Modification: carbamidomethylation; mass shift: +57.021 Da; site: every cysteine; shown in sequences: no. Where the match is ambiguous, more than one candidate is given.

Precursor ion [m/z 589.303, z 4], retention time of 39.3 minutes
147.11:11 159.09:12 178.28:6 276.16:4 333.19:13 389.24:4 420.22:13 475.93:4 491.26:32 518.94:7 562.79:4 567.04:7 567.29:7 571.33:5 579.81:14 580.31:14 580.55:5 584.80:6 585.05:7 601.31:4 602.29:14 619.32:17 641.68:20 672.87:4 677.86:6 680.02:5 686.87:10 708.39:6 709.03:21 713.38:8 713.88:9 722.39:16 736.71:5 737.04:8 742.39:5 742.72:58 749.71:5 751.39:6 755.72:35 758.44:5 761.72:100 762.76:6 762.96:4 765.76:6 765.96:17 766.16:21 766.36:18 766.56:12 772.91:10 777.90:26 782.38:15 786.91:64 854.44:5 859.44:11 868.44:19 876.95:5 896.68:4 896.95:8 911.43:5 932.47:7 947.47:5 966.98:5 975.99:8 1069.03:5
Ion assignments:
- 147.11: y1
- 159.09: imm. W
- 333.19: y2
- 420.22: y3
- 491.26: y4
- 584.80: parent-H2O^4
- 585.05: parent-NH3^4
- 601.31: y5-H2O
- 602.29: y5-NH3
- 619.32: y5
- 641.68: y16^3
- 677.86: b13-H2O^2
- 680.02: y17^3
- 686.87: b13^2
- 709.03: y18^3
- 713.38: b14-H2O^2
- 713.88: b14-NH3^2
- 722.39: b14^2
- 742.72: y19^3
- 761.72: y20^3
- 777.90: b15-H2O^2
- 782.38: y6
- 786.91: b15^2
- 859.44: b16-H2O^2
- 868.44: b16^2
- 911.43: y7
- 932.47: b17^2
Proposed peptide: AGTSDLPRRLGTFAEYQASWK
Assignment confidence: near certain, 99%
Modified residues: none
Share of listed intensity explained: 64%
Protein: Protein Shroom2 (SHROOM2, Q13796)
Protein positions: 861-881

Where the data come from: The study covers Homo sapiens and Mus musculus. The proteins underwent trypsin digestion. Spectra were acquired by HCD fragmentation; the instrument was Orbitrap Fusion Lumos.